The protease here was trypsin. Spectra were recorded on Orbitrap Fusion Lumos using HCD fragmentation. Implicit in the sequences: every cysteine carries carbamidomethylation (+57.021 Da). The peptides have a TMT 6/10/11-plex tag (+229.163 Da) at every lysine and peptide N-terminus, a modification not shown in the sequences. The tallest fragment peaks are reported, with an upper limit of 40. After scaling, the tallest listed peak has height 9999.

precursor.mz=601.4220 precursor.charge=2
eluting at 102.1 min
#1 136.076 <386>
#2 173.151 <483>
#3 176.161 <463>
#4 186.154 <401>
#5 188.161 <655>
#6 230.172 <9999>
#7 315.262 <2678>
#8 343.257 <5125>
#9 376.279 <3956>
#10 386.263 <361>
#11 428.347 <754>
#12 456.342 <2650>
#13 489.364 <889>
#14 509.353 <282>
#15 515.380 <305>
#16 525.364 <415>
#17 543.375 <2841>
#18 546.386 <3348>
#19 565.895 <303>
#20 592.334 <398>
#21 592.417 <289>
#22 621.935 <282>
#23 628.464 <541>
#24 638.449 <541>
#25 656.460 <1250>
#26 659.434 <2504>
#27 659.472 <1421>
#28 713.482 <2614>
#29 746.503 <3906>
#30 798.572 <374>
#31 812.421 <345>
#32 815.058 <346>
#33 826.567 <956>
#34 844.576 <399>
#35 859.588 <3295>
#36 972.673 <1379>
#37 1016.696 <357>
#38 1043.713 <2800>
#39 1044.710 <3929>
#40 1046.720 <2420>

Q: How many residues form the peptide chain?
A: A total of 7 residues.

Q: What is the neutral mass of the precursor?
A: It comes to 1200.829 Da, via (m/z − 1.00728) × 2.

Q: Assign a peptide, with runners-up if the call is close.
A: LISLGIK (prob. 0.85) / LLSIGIK (prob. 0.10)

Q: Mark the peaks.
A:
230.17	whole tag
343.26	b1
376.28	y1
746.50	y5
546.39	y3
859.59	y6
543.38	b3
315.26	a1
456.34	b2
713.48	b5
659.47	y4
656.46	b4
826.57	b6
489.36	y2
428.35	a2
628.46	a4
638.45	b4-H2O
525.36	b3-H2O
798.57	a6
515.38	a3
592.42	prec-H2O++

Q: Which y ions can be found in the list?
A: y1, y2, y3, y4, y5 and y6.

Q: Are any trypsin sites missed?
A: Missed sites: 0.

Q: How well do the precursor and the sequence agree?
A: That is an error of +6.9 ppm, since the calculated m/z is 601.4178.

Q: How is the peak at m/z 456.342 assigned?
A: You are looking at b2 at m/z 456.342, which corresponds to the first 2 residues (LI), charge 1+.